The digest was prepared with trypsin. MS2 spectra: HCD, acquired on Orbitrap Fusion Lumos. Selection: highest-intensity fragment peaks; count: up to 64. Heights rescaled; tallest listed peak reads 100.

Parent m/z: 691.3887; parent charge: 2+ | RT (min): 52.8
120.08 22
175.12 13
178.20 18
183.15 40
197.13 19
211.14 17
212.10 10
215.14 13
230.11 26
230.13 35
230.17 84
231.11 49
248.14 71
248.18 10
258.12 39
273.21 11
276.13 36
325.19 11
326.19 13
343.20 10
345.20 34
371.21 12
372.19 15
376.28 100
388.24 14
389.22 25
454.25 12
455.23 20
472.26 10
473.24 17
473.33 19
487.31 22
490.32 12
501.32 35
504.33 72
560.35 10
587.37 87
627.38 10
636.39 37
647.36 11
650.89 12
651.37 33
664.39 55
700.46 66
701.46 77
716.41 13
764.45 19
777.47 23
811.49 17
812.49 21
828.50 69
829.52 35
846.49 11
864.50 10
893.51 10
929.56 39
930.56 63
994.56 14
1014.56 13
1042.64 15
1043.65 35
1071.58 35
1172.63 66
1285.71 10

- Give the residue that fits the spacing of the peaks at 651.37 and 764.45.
  The peaks are 113.08 apart, matching leucine or isoleucine (L/I) with residue mass 113.08.

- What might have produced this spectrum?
  QFLTQLM(ox)QK(tmt) (0.99)

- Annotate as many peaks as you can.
  120.08 = imm. F, 230.17 = whole tag, 248.14 = a2, 258.12 = b2-H2O, 276.13 = b2, 325.19 = int. LTQ-H2O, 343.20 = int. LTQ, 371.21 = b3-H2O, 372.19 = b3-NH3, 376.28 = y1, 389.22 = b3, 472.26 = b4-H2O, 473.24 = b4-NH3, 487.31 = y2-NH3, 504.33 = y2, 587.37 = y3-CH4SO, 651.37 = y3, 700.46 = y4-CH4SO, 764.45 = y4, 929.56 = y6-CH4SO, 1042.64 = y7-CH4SO

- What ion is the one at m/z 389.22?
  m/z 389.22 is labelled b3, which refers to the first 3 residues (QFL), charge 1+.

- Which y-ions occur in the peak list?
  y1, y2, y3 and y4.

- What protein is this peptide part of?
  Splicing factor 3A subunit 1 (Sf3a1, Q8K4Z5), residues 180 to 188 (not unique: other genes encoding it, 1).

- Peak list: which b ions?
  b2 and b3.